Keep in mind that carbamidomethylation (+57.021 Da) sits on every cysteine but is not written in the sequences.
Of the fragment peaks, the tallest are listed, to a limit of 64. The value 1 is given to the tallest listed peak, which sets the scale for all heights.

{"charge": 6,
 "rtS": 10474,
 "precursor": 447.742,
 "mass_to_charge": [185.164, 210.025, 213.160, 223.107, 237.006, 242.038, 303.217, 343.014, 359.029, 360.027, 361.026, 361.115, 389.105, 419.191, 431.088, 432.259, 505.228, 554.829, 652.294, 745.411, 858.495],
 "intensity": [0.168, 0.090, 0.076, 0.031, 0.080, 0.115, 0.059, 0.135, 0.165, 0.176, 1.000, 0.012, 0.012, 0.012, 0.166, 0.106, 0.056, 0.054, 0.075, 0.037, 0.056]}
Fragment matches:
ion	m/z
y2 +KR	303.217
y3 +E	432.259
y6 +AEI	745.411
y7 +L	858.495
y9^2 +HL	554.829
Best match: AADFKGVAHNSAQYIHLLAEIEKR
Certainty: tentative, 60%
Precursor neutral mass: 2680.408 Da

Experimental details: Source organism: Pseudomonas putida KT2440. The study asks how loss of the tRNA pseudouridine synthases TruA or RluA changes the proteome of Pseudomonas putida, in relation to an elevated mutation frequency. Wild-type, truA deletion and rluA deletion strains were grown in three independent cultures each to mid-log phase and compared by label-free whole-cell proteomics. Sample conditions: strain: PaW85 (KT2440 isogenic); material: whole cells; genotype: wild type; medium: M9 glucose + casamino acids; time: mid-log phase. Proteins were proteolysed with trypsin. MS used: LTQ Orbitrap XL.